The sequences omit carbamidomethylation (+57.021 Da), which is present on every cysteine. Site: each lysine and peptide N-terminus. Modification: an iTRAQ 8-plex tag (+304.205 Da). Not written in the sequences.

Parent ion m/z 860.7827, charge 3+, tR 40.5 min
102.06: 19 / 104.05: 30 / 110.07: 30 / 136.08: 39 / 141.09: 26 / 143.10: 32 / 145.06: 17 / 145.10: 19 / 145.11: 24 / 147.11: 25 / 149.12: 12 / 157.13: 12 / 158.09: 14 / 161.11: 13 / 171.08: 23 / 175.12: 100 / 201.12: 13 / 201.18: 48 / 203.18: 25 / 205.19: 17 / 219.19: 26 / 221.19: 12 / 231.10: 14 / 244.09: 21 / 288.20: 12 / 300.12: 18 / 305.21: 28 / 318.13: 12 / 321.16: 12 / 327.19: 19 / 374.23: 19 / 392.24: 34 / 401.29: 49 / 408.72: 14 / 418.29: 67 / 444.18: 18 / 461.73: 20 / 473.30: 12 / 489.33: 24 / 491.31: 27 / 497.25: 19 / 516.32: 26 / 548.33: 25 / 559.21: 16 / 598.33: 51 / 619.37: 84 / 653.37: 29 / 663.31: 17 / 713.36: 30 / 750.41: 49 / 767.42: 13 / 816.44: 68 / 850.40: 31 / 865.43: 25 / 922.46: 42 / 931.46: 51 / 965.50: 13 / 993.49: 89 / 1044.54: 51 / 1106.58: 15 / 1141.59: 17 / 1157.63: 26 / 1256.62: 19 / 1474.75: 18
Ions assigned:
| m/z | ion |
|---|---|
| 175.12 | y1 +R |
| 288.20 | y2 +L |
| 401.29 | y3 +L |
| 516.32 | y4 +D |
| 653.37 | y5 +H |
| 327.19 | y5²⁺ |
| 816.44 | y6 +Y |
| 408.72 | y6²⁺ |
| 931.46 | y7 +D |
| 1044.54 | y8 +L |
| 1157.63 | y9 +I |
| 1474.75 | y12 +STE |
| 392.24 | b1 +S |
| 491.31 | b2 +V |
| 548.33 | b3 +G |
| 619.37 | b4 +A |
| 750.41 | b5 +M |
| 865.43 | b6 +N[+0.9840] |
| 922.46 | b7 +G |
| 993.49 | b8 +A |
| 1106.58 | b9 +I |
| 158.09 | y1-NH3 |
| 473.30 | b2-H2O |
| 965.50 | a8 |
| 201.12 | internal-IS |
| 231.10 | internal-TE |
| 244.09 | internal-N[+0.9840]GA |
| 300.12 | internal-STE-H2O |
| 318.13 | internal-STE |
| 102.06 | imm(E) |
| 104.05 | imm(M) |
| 110.07 | imm(H) |
| 136.08 | imm(Y) |
Peptide: SVGAMN[+0.9840]GAISTEILDYHDLLR
Confidence in the match: firm
Other possibilities: none close
Precursor mass error: +2.1 ppm; Backbone bonds with an ion: 18 of 20; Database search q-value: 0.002; Protein's organism: Microcystis aeruginosa

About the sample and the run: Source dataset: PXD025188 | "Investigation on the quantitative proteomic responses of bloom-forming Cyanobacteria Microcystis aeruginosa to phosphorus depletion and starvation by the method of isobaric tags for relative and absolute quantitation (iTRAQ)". Sample: Microcystis aeruginosa. Experimental condition: strain: FACHB-905; material: cells; medium: BG-11 with varied phosphorus; time: 7 days; mixed conditions: phosphorus 5.4 mg/L (2 replicates), 0.054 mg/L (3 replicates), 0 mg/L (3 replicates); fraction: SCX fraction 9. The peptides result from digestion with trypsin. Fragmentation by HCD; spectra measured on Q Exactive HF.